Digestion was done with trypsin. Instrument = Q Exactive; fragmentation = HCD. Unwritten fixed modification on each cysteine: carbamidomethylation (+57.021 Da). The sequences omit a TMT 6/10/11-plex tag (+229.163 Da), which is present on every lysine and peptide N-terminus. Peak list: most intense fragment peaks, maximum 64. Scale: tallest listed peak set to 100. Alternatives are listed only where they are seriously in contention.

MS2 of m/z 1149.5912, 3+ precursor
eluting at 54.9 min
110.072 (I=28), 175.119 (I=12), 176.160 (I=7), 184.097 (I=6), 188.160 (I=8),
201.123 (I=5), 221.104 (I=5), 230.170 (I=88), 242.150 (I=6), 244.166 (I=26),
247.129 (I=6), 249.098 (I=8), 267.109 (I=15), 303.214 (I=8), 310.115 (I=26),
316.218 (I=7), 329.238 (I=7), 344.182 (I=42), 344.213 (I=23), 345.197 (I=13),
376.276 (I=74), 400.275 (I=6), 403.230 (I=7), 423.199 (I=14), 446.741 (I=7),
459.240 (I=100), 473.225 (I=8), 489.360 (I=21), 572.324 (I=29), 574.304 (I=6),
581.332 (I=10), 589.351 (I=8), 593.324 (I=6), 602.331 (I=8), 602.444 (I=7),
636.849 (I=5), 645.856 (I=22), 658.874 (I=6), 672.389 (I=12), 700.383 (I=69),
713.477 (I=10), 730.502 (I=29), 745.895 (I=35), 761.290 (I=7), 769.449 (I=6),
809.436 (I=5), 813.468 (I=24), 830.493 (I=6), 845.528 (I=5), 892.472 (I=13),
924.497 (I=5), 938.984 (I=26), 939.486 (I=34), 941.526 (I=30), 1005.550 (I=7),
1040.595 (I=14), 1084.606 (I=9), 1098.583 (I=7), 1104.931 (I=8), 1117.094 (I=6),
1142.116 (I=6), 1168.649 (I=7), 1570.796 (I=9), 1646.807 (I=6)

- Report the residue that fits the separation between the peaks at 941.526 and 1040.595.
  It works out to 99.069, which fits valine (V) (residue mass 99.068).

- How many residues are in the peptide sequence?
  Residues: 26.

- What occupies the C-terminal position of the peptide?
  Lysine, symbol K.

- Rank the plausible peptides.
  NDLQLQVQSEADSLADAEERCDQLIK
Match confidence: 99%

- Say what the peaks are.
  376.276 [y1], 489.360 [y2], 602.444 [y3], 730.502 [y4], 845.528 [y5], 581.332 [y7++], 645.856 [y8++], 745.895 [y10++], 938.984 [y14++], 344.213 [b1], 459.240 [b2], 572.324 [b3], 700.383 [b4], 813.468 [b5], 941.526 [b6], 1040.595 [b7], 1168.649 [b8], 1570.796 [b12], 713.477 [y4-NH3], 636.849 [y8-H2O++], 924.497 [b6-NH3], 316.218 [a1], 672.389 [a4], 201.123 [int. SL], 242.150 [int. LQ], 230.170 [cleaved tag], 939.486 [y14++ isotope]

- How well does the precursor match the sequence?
  The error is +3.4 ppm relative to the theoretical m/z of 1149.5873.

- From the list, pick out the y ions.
  y1, y2, y3, y4, y5, y7, y8, y10 and y14.